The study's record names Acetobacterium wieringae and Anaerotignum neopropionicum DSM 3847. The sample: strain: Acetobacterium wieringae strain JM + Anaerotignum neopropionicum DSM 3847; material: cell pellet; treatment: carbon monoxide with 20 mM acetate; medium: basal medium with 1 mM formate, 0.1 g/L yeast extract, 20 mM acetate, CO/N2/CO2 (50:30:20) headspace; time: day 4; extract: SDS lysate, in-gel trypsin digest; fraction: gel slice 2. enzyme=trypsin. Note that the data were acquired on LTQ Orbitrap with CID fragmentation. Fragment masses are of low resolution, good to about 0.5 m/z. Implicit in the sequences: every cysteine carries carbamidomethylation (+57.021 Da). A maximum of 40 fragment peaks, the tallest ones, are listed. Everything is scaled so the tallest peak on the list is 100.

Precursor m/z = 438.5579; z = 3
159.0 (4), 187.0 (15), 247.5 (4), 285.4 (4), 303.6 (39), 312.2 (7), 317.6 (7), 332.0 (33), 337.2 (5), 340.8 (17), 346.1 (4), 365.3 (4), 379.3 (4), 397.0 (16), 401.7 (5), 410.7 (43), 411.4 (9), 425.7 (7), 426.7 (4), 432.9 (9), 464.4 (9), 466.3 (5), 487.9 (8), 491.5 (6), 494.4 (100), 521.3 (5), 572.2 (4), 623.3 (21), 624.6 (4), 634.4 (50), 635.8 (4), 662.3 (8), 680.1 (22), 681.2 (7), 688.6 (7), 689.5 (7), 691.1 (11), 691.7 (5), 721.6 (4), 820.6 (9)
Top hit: GAHVVGIGEN[+0.9840]GFR - very strong, 98%
Modifications: deamidation on N10; Bond coverage: 7 of 12; Source protein: 2,3-diketo-L-gulonate-binding periplasmic protein YiaO (yiaO_4, A0A136WDE6); Residues: 157-169; Taxon: Anaerotignum neopropionicum; Precursor neutral mass: 1312.652 Da; Stretches of unproven order: G1-V4, G11-R13
Labelled peaks: y_3 = 379.3, y_4 = 494.4, y_5 = 623.3, y_5^2+ = 312.2, y_6 = 680.1, y_6^2+ = 340.8, y_7^2+ = 397.0, y_8^2+ = 425.7, b_4 = 365.3, b_5 = 464.4, b_6 = 521.3, b_7 = 634.4, b_8^2+ = 346.1, b_9 = 820.6, b_9^2+ = 410.7, y_6-H2O = 662.3, p-H2O^3+ = 432.9, y_6 M+1 = 681.2